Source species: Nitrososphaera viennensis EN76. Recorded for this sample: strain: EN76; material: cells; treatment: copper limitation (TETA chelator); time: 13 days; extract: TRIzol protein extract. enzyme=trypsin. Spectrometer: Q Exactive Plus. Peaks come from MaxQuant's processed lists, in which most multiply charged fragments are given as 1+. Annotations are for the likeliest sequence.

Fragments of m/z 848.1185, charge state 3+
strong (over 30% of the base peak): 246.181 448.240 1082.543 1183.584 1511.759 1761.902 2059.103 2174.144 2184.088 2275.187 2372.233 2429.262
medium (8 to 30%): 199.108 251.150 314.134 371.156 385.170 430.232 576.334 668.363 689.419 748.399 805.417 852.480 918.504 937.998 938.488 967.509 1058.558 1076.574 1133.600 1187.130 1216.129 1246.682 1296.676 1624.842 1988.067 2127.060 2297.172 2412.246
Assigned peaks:
* 199.11 = PT internal
* 246.18 = y2
* 251.15 = LH internal
* 314.13 = PTD internal
* 371.16 = GPTD internal
* 385.17 = PTDA internal
* 430.23 = y4-H2O
* 448.24 = y4
* 576.33 = y5
* 668.36 = b7
* 689.42 = y6
* 852.48 = y7
* 918.50 = b9
* 938.00 = y16++
* 967.51 = y8
* 1082.54 = y9
* 1183.58 = y10
* 1246.68 = b12
* 1296.68 = y11
* 1511.76 = y13
* 1624.84 = y14
* 1761.90 = y15
* 1988.07 = y17
* 2059.10 = y18
* 2174.14 = y19
* 2275.19 = y20
* 2297.17 = b21
* 2372.23 = y21
* 2412.25 = y22-NH3
* 2429.26 = y22
Match: IGPTDALLHLSQITDDYLKSDVK
ID confidence: 0.99
Mods: none; Chemical formula: C113H184N28O38; Precursor error: +0.4 ppm; Share of listed intensity explained: 86%; Cleavages seen: 19 of 22; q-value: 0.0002; Source protein: DNA-directed RNA polymerase subunit Rpo7 (rpoE', A0A060HG43); Protein positions: 107-129; Precursor neutral mass: 2541.334 Da